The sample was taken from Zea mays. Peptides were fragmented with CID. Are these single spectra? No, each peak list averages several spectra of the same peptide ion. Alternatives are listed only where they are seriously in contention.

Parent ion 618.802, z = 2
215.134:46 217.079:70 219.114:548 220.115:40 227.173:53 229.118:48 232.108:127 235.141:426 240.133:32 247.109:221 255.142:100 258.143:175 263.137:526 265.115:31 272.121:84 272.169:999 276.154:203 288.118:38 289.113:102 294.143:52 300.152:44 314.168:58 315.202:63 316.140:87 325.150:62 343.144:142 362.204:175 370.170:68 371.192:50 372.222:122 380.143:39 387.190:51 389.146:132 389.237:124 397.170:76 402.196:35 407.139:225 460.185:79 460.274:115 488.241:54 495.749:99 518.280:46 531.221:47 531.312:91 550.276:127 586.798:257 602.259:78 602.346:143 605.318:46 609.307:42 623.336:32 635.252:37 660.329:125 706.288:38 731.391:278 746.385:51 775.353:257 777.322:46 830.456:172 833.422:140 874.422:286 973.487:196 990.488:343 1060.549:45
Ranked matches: {"M[+15.9949]VC[+57.0215]VEAAAIEK": "99%"}
Elemental formula: C51H89N13O18S2
Calculated monoisotopic mass: 1235.5890 Da
Bond coverage: 8 of 10
Stretches of unproven order: M1-V2, E10-K11
Identified fragments: 219.11 a2; 220.12 a2 13C; 247.11 b2; 258.14 y2-H2O; 272.12 int EAA; 276.15 y2; 300.15 int VEA; 314.17 int AIE; 343.14 b3-CH4SO; 371.19 int VEAA; 389.15 int C[+57.0215]VE; 389.24 y3; 407.14 b3; 460.19 int C[+57.0215]VEA; 460.27 y4; 495.75 y9²⁺; 531.31 y5; 586.80 prec-CH4SO²⁺; 602.35 y6; 635.25 b5; 706.29 b6; 731.39 y7; 777.32 b7; 830.46 y8; 990.49 y9